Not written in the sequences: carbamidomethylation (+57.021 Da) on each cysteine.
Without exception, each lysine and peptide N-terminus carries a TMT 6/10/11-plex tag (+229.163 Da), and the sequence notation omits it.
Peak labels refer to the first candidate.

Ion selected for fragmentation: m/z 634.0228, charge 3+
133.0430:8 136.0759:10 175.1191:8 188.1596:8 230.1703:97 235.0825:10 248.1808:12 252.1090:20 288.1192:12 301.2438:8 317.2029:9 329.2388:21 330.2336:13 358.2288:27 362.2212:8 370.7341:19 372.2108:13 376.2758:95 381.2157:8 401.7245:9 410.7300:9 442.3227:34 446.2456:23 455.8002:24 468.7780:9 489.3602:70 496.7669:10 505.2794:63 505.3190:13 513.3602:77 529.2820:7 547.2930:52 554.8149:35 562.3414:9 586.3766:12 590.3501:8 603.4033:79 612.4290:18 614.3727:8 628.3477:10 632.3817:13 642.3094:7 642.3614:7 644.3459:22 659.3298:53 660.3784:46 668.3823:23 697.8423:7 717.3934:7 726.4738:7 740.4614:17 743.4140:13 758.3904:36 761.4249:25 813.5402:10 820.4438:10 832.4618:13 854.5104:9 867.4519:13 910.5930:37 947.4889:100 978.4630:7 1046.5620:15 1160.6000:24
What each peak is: 376.2758 is y1 +K, 489.3602 is y2 +L, 603.4033 is y3 +N, 740.4614 is y4 +H, 370.7341 is y4²⁺, 854.5104 is y5 +N, 317.2029 is b1 +S, 446.2456 is b2 +E, 547.2930 is b3 +T, 660.3784 is b4 +I, 761.4249 is b5 +T, 832.4618 is b6 +A, 947.4889 is b7 +D, 1046.5620 is b8 +V, 1160.6000 is b9 +N, 586.3766 is y3-NH3, 362.2212 is y4-NH3²⁺, 468.7780 is y6-NH3²⁺, 668.3823 is y10-H2O²⁺, 529.2820 is b3-H2O, 642.3614 is b4-H2O, 743.4140 is b5-H2O, 697.8423 is b11-NH3²⁺, 632.3817 is a4, 628.3477 is precursor-NH3³⁺, 252.1090 is internal NH, 288.1192 is internal TAD, 230.1703 is intact tag
Best hit: SETITADVNHNLK
Match probability: 0.99
Chemical formula: C76[13C]8H140N20[15N]2O27; Monoisotopic mass: 1899.0467 Da; Precursor error: -0.1 ppm; Bonds covered: 12 of 12; From protein: UDP-N-acetylhexosamine pyrophosphorylase (UAP1, Q16222); Residues: 460-472; Organism: Homo sapiens; Neutral mass: 1899.047 Da; Order not shown by the fragments: none

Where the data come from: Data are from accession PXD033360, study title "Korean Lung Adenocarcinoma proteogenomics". Sample from Homo sapiens. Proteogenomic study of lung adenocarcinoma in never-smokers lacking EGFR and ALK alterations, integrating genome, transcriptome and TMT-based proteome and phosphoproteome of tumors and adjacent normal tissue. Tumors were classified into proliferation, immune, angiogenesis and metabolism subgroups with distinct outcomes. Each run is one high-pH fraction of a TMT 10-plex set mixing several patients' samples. The sample: material: lung tissue; clinical group: never-smoker lung adenocarcinoma without EGFR or ALK alteration; extract: tryptic peptides, high-pH reversed-phase fraction, global proteome; fraction: 8. The peptides result from digestion with trypsin. How were the spectra acquired? On Q Exactive, using HCD.